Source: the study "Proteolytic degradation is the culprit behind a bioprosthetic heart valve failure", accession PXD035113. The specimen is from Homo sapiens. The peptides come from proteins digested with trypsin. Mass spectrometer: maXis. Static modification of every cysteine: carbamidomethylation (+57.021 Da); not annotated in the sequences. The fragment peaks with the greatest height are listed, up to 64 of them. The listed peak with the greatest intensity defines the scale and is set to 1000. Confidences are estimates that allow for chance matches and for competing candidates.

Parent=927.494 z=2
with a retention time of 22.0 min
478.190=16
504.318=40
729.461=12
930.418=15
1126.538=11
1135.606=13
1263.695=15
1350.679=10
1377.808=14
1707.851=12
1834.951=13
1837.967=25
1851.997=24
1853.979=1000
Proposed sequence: FTNDIKDAGYPKPIFK
Confidence in the match: very likely, 90%
Chemical formula: C88H132N20O24
Theoretical neutral mass: 1852.9723 Da
Bonds covered: 6 of 15
Measured neutral mass: 1852.973 Da
Order not shown by the fragments: F1-D4, D7-Y10, P11-K12, P13-F15
Identified fragments: 478.190: b4, 504.318: y4, 729.461: y6, 1135.606: y10, 1263.695: y11, 1350.679: b12, 1707.851: b15, 1853.979: precursor